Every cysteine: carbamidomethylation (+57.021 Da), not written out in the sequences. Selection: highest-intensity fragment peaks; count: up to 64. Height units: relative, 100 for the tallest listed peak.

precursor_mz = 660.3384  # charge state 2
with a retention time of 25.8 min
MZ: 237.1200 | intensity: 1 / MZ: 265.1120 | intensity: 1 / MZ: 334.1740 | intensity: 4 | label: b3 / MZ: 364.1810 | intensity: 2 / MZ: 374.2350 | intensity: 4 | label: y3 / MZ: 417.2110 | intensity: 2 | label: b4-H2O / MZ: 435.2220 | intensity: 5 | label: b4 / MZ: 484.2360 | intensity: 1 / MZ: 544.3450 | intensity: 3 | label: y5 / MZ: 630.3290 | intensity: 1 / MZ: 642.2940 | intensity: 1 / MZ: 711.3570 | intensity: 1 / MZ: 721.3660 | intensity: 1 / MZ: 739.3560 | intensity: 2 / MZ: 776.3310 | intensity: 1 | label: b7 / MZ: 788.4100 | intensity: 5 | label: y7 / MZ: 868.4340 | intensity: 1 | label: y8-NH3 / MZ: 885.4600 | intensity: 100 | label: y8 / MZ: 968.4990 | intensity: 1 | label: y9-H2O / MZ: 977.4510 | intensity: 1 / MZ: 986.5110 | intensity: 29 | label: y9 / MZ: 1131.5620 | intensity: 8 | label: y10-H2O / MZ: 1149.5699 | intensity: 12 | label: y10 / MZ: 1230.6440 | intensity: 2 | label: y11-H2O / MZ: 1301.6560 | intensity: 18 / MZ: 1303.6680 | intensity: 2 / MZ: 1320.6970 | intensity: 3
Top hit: AVYTPEDGINLK (secure, 99%)
PTMs: none | Chemical formula: C59H94N14O20 | Matched intensity: 83% | Protein: ATP-dependent 6-phosphofructokinase (PDIGIT_LOCUS13410, A0A9W4XTN0) | Protein positions: 600-611 | Species: Periconia digitata | Observed mass: 1318.662 Da | Peptide ends: one end was not made by the enzyme | Order taken from the database: A1-V2, E6-D7, G8-I9, N10-K12

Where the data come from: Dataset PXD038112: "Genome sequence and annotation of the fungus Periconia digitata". Taxon: Periconia digitata. Sample conditions: strain: Y3 (CNCM I-4278); material: mycelium. Enzyme: trypsin. Instrument of acquisition: timsTOF Pro.